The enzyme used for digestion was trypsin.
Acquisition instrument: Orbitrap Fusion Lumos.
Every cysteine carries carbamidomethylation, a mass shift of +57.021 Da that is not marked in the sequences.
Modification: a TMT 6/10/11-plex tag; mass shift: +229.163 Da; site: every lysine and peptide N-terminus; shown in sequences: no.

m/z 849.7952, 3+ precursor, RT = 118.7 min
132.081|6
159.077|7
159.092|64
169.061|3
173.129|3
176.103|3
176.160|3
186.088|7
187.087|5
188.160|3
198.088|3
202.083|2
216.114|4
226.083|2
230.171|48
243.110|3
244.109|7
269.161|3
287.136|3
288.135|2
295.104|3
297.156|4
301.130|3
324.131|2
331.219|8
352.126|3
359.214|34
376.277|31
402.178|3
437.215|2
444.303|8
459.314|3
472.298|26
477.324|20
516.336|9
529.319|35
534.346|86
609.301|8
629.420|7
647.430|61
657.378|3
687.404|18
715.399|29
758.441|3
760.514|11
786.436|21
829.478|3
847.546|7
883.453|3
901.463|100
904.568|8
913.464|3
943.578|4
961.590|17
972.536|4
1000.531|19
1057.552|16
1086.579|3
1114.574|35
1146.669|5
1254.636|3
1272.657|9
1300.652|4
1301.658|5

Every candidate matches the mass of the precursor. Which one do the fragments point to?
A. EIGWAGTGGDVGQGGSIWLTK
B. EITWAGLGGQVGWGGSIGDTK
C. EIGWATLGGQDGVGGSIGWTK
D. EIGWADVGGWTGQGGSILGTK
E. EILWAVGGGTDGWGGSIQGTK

Candidate D, EIGWADVGGWTGQGGSILGTK. Looking at matched b and y ions, we get 8 for A, 4 for B, 7 for C, 19 for D and 5 for E.

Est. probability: 0.99
Peak labels: [(376.28, "y(1)"), (477.32, "y(2)"), (534.35, "y(3)"), (647.43, "y(4)"), (760.51, "y(5)"), (847.55, "y(6)"), (904.57, "y(7)"), (961.59, "y(8)"), (1146.67, "y(10)"), (359.21, "b(1)"), (472.30, "b(2)"), (529.32, "b(3)"), (715.40, "b(4)"), (786.44, "b(5)"), (901.46, "b(6)"), (1000.53, "b(7)"), (1057.55, "b(8)"), (1114.57, "b(9)"), (1300.65, "b(10)"), (459.31, "y(2)-H2O"), (516.34, "y(3)-H2O"), (629.42, "y(4)-H2O"), (943.58, "y(8)-H2O"), (1086.58, "y(20)-NH3++"), (883.45, "b(6)-H2O"), (331.22, "a(1)"), (444.30, "a(2)"), (687.40, "a(4)"), (758.44, "a(5)"), (972.54, "a(7)"), (1272.66, "a(10)"), (159.08, "internal TG"), (186.09, "internal GQ"), (202.08, "internal GGS"), (216.11, "internal GW-CO"), (243.11, "internal GQG"), (244.11, "internal GW"), (287.14, "internal TGQ"), (288.14, "internal WT"), (301.13, "internal GGW"), (402.18, "internal GGWT"), (159.09, "imm W"), (230.17, "cleaved tag"), (1301.66, "b(10) isotope")]